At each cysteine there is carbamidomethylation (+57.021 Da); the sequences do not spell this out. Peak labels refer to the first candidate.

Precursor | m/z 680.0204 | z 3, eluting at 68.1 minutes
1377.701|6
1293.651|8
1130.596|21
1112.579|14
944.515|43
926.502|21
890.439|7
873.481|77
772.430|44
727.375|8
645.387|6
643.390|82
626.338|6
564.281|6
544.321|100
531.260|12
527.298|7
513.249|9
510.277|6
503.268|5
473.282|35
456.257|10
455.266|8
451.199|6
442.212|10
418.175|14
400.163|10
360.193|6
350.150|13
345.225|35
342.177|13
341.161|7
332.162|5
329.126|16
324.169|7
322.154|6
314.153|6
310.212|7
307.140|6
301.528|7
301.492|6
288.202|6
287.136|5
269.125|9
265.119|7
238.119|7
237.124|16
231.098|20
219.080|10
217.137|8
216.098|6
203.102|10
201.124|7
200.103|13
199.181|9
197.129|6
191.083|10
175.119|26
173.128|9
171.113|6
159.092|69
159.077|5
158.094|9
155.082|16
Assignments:
| m/z | ion |
|---|---|
| 175.119 | y1 +R |
| 288.202 | y2 +L |
| 345.225 | y3 +G |
| 473.282 | y4 +Q |
| 544.321 | y5 +A |
| 643.390 | y6 +V |
| 772.430 | y7 +E |
| 873.481 | y8 +T |
| 944.515 | y9 +A |
| 1130.596 | y10 +W |
| 1293.651 | y11 +Y |
| 200.103 | b3 +AGA |
| 287.136 | b4 +S |
| 418.175 | b5 +M |
| 531.260 | b6 +I |
| 158.094 | y1-17 |
| 456.257 | y4-17 |
| 527.298 | y5-17 |
| 926.502 | y9-18 |
| 1112.579 | y10-18 |
| 269.125 | b4-18 |
| 400.163 | b5-18 |
| 513.249 | b6-18 |
| 626.338 | b7-18 |
| 727.375 | b8-18 |
| 890.439 | b9-18 |
| 503.268 | a6 |
| 159.077 | AS internal |
| 171.113 | VA internal |
| 191.083 | SM-28 internal |
| 203.102 | TE-28 internal |
| 216.098 | GAS internal |
| 219.080 | SM internal |
| 231.098 | TE internal |
| 237.124 | TY-28 internal |
| 265.119 | TY internal |
| 314.153 | SMI-18 internal |
| 322.154 | YW-28 internal |
| 332.162 | SMI internal |
| 350.150 | YW internal |
| 451.199 | TYW internal |
| 564.281 | LTYW internal |
| 159.092 | imm W |
Best match: AGASMILTYWATEVAQGLR, firm
PTMs: none
Calculated mass: 2037.0353 Da
Intensity explained: 83%
Order taken from the database: A1-A3, L7-T8

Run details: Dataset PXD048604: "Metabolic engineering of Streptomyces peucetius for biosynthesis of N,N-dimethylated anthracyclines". The origin of the sample is Streptomyces peucetius subsp. caesius. The industrial Streptomyces peucetius strain G001 was engineered with aclarubicin and rhodomycin pathway genes and a dnrS deletion to produce N,N-dimethylated anthracyclines. Label-free quantitative proteomics of the engineered strain MAG304, grown in E1 medium and harvested after 2, 3 or 4 days, was used to check whether the P450 DoxA is abundant enough. Peptides were generated by digestion with trypsin. Run on Q Exactive HF, fragmented with HCD.